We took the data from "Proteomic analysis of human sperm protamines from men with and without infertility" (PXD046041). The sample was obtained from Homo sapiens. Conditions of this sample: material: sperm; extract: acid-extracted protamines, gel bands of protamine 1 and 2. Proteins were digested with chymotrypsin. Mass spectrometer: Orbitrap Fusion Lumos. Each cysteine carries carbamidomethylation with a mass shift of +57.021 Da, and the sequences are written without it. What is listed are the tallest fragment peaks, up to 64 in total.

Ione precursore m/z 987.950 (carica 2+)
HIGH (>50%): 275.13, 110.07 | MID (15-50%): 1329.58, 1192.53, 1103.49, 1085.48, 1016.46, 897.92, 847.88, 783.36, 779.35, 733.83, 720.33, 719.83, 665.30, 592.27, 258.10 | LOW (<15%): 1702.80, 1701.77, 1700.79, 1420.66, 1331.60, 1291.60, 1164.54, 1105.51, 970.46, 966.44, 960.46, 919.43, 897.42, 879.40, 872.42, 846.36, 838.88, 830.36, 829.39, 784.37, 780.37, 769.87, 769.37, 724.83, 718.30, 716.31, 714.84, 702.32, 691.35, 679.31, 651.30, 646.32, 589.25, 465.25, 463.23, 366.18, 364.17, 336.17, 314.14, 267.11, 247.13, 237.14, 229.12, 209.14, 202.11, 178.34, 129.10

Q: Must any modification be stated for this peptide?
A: No.

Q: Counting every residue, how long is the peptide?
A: Length: 17 residues.

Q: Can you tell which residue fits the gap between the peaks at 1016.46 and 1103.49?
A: The observed gap, 87.03, agrees with the residue mass of serine (S), 87.03.

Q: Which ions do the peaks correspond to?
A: imm H 110.07 | internal HV-CO 209.14 | internal VE 229.12 | internal HV 237.14 | a2 247.13 | internal EH 267.11 | b2 275.13 | b3-H2O 314.14 | internal PEH 364.17 | internal EHV 366.18 | internal PEHV 463.23 | internal HVEV 465.25 | b5 589.25 | b11-NH3++ 592.27 | y5 646.32 | b12++ 665.30 | internal PEHVEV 691.35 | b6 718.30 | b13-H2O++ 724.83 | b13++ 733.83 | b14++ 783.36 | b15-H2O++ 838.88 | b7 846.36 | b15++ 847.88 | y7 872.42 | b16++ 897.42 | b16++ 13C 897.92 | y16++ 919.43 | b9 1016.46 | b10-H2O 1085.48 | b10 1103.49 | b12 1329.58 | y15 1700.79

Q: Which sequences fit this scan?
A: HHGQEEQGLSPEHVEVY (prob. 99%)